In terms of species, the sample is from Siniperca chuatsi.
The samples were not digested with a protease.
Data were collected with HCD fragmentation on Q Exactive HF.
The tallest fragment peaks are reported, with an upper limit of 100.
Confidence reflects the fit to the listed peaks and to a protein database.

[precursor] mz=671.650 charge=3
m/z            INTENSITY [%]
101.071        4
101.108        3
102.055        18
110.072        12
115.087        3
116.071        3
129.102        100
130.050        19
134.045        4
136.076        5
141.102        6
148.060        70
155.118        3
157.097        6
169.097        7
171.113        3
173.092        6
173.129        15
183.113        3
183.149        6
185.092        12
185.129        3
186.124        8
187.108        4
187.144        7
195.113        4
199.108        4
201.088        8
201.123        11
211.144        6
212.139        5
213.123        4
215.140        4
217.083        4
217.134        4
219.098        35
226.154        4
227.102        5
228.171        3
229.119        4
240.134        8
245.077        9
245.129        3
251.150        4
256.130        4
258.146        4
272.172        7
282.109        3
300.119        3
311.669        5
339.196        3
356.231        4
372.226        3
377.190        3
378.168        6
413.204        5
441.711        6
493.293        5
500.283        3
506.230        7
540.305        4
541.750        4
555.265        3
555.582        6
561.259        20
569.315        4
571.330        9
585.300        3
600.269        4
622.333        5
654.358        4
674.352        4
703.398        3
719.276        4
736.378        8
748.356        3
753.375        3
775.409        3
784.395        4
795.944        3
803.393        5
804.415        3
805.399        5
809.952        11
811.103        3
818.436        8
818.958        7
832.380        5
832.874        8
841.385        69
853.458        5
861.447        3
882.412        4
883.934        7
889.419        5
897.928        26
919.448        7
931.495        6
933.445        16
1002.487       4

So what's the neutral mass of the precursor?
2011.928 Da, the result of (m/z minus 1.00728) times 3.

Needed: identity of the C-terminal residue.
Glutamate (E).

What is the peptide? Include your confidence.
KVQHEMEEAQERADIAE
ID confidence: near certain, 99%

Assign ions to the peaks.
101.071 imm Q
101.108 a1
102.055 imm E
110.072 imm H
130.050 y1-18
148.060 y1
185.129 internal IA
201.088 y2-18
201.123 internal DI-28
211.144 b2-17
219.098 y2
228.171 b2
229.119 internal DI
311.669 b5(2+)
356.231 b3
377.190 b6(2+)
441.711 b7(2+)
493.293 b4
506.230 b8(2+)
541.750 b9(2+)
622.333 b5
674.352 y6
748.356 b12(2+)
753.375 b6
803.393 y7
832.380 b14-18(2+)
832.874 b14-17(2+)
841.385 b14(2+)
882.412 b7
889.419 b15-17(2+)
897.928 b15(2+)
933.445 b16(2+)
1002.487 y9